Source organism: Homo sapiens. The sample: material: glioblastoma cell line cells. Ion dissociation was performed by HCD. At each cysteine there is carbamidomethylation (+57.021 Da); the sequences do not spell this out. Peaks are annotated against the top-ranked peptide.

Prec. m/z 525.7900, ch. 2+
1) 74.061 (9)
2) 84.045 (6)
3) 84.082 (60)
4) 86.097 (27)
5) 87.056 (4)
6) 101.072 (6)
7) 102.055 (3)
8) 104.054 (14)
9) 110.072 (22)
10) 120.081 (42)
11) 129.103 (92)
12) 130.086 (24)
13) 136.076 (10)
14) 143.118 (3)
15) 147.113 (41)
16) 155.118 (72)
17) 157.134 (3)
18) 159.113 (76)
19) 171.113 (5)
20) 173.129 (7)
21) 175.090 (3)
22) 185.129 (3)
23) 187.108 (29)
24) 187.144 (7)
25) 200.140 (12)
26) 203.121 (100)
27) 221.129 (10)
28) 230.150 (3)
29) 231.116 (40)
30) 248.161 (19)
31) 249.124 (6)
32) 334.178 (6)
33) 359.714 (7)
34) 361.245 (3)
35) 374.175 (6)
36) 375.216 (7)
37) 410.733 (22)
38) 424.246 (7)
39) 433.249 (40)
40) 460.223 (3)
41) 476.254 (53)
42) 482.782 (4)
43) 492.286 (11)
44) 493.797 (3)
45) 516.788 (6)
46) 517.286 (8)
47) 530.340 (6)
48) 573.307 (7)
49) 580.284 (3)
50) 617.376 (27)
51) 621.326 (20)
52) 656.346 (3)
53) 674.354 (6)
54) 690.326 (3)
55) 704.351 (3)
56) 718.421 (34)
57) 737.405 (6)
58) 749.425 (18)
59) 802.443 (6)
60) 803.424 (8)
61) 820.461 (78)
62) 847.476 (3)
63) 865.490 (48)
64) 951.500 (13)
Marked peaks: {"147.113": "y1", "248.161": "y2", "361.245": "y3", "492.286": "y4", "621.326": "y5", "749.425": "y6", "375.216": "y6^2+", "820.461": "y7", "410.733": "y7^2+", "951.500": "y8", "476.254": "y8^2+", "231.116": "b2", "690.326": "b6", "803.424": "b7", "129.103": "y1-18", "130.086": "y1-17", "230.150": "y2-18", "802.443": "y7-18", "203.121": "a2", "516.788": "p-18^2+", "200.140": "int. AK", "374.175": "int. EML", "460.223": "int. MAKE", "74.061": "immonium T", "84.045": "immonium E-18", "84.082": "immonium K-17", "86.097": "immonium L/I", "102.055": "immonium E", "104.054": "immonium M", "517.286": "p-18^2+ isotope"}
Candidates, best first:
1) VMAKEMLTK, 0.99
Theoretical neutral mass: 1049.5613 Da | Error: +3.9 ppm | Explained intensity: 58% | Bond coverage: 8 of 8 | Protein match: Splicing factor 3A subunit 3 (SF3A3, Q12874) | Position in protein: 21-29 | Protein's organism: Homo sapiens | Observed mass: 1049.565 Da | Stretches of unproven order: none